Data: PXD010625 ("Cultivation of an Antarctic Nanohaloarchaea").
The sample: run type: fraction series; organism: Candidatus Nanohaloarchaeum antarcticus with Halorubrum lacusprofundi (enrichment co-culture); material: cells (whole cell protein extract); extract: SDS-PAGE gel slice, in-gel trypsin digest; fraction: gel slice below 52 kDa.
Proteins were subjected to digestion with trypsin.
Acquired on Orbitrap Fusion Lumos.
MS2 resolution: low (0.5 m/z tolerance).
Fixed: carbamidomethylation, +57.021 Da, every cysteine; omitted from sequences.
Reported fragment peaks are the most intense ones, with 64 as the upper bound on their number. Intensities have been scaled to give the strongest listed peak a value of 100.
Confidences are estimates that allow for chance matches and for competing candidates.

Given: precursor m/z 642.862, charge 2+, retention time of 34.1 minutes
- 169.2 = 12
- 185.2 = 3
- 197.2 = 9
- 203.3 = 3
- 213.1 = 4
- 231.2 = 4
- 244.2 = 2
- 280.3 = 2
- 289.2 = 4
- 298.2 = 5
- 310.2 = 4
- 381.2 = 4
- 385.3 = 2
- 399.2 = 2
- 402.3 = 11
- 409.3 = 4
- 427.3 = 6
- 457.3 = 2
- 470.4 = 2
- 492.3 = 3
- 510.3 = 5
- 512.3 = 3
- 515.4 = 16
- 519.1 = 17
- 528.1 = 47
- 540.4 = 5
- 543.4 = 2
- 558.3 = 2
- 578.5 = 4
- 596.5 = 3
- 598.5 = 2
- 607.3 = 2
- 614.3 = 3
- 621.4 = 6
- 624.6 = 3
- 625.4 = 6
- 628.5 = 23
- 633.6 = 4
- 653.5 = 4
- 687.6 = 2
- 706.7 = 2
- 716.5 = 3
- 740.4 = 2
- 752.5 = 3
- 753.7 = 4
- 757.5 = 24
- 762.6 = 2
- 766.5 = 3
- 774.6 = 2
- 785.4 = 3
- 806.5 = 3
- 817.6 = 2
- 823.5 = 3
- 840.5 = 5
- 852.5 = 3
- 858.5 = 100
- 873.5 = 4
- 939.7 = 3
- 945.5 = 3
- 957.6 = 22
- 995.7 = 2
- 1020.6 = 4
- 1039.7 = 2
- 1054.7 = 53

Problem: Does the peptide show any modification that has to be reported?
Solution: No modifications to list.

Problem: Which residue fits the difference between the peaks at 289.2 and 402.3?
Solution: Observed difference: 113.1. Matching residue: leucine or isoleucine (L/I). Residue mass: 113.1.

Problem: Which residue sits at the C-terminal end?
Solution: It is arginine (R).

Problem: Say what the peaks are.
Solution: b2-H2O at 213.1; b2 at 231.2; y2 at 289.2; b3-H2O at 310.2; y3-NH3 at 385.3; a4 at 399.2; y3 at 402.3; b4-H2O at 409.3; b4 at 427.3; b5-H2O at 510.3; y4 at 515.4; y9-H2O^2+ at 519.1; y9^2+ at 528.1; y5 at 628.5; b7-H2O at 752.5; y6 at 757.5; y7-H2O at 840.5; y7 at 858.5; y8-H2O at 939.7; y8 at 957.6; y9 at 1054.7

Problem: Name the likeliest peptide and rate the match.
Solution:
- ETPVTELIINR	0.99

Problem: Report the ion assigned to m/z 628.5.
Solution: For m/z 628.5, the assignment is y5: the last 5 residues (LIINR), charge 1+.